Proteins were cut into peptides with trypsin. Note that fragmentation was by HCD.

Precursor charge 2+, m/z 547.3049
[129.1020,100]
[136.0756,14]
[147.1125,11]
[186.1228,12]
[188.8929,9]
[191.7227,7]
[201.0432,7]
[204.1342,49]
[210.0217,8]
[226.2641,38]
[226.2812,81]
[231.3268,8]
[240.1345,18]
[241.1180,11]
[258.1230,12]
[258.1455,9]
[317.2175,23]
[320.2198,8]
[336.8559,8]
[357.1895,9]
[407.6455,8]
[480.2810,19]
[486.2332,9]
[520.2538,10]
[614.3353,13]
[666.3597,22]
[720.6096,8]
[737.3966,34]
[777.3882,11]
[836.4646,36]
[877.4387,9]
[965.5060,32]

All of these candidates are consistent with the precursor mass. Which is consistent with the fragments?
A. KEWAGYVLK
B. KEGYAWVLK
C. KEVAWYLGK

KEVAWYLGK, listed as C.

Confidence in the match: 99%
Ion assignments:
y1: 147.11
y2: 204.13
y3: 317.22
y4: 480.28
y5: 666.36
y6: 737.40
y7: 836.46
y8: 965.51
b2: 258.15
b6: 777.39
y1-H2O: 129.10
y2-H2O: 186.12
b2-H2O: 240.13
b2-NH3: 241.12
int. AW: 258.12
int. VAW: 357.19
int. EVAW: 486.23
int. VAWY: 520.25
Y immonium: 136.08